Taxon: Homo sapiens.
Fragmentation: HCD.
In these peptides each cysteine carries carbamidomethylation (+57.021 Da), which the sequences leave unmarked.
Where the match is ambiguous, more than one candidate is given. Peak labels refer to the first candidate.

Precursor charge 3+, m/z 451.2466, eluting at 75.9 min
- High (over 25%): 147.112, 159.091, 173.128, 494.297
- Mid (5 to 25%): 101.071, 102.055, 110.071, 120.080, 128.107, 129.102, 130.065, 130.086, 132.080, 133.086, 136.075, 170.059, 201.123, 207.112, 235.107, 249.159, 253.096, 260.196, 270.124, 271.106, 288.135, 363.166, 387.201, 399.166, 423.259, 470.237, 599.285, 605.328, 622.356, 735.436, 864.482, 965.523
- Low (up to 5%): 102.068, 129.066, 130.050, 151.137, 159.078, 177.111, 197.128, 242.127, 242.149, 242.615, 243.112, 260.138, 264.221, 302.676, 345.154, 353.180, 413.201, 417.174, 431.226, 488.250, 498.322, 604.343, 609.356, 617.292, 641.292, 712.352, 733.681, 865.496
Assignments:
173.128: a_2
159.091: immonium W
494.297: y_4
147.112: y_1
605.328: y_5-17
201.123: b_2
136.075: immonium Y
101.071: immonium Q
260.196: y_2
622.356: y_5
423.259: y_3
270.124: int WT-18
102.055: immonium E
130.086: y_1-17
129.102: y_1-18
235.107: int AY
735.436: y_6
470.237: b_4-18
288.135: int WT
599.285: b_5-18
864.482: y_7
965.523: y_8
399.166: int WTE-18
363.166: int QAY
387.201: b_3
207.112: int AY-28
617.292: b_5
488.250: b_4
417.174: int WTE
242.149: int LQ
260.138: int WT-28
First choice: SIWTELQAYIK
Chance of being right: 0.99
Modified residues: none; Molecular formula: C64H98N14O18; Theoretical neutral mass: 1350.7184 Da; Mass error: -0.3 ppm; Cleavages seen: 9 of 10; Order not shown by the fragments: S1-I2